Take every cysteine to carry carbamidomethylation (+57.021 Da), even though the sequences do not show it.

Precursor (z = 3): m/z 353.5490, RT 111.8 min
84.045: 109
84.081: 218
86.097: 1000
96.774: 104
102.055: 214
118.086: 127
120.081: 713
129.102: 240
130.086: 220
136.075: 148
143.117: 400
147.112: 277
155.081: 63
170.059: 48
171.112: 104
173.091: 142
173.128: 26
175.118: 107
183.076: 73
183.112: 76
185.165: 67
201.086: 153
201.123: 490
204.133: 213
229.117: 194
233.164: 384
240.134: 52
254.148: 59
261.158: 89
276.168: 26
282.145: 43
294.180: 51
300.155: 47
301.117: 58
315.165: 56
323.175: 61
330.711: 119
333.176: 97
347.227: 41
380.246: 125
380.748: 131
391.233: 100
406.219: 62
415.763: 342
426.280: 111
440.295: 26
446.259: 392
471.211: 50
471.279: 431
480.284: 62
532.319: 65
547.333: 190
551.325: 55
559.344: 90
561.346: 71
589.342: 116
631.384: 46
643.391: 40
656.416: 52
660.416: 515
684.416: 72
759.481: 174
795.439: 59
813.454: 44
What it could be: {"VEAIVRPFK": 0.65, "VEAVIRPFK": 0.35}
Identified fragments under the best match:
84.05	immonium E-H2O
84.08	immonium K-NH3
86.10	immonium L/I
102.06	immonium E
120.08	immonium F
129.10	y1-H2O
130.09	y1-NH3
147.11	y1
173.09	int. EA-CO
183.08	int. EA-H2O
201.09	int. EA
201.12	a2
229.12	b2
276.17	y2-H2O
282.15	b3-H2O
294.18	y2
300.16	b3
380.25	y6(2+)
391.23	y3
415.76	y7(2+)
440.30	int. AIVR
471.28	y8-H2O(2+)
480.28	y8(2+)
547.33	y4
759.48	y6

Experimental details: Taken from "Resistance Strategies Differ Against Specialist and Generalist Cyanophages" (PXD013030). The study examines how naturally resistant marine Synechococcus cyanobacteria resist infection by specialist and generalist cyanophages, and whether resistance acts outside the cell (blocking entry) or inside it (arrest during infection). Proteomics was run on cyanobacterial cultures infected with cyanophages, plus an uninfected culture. The enzyme used for digestion was trypsin. Acquisition: HCD on Q Exactive.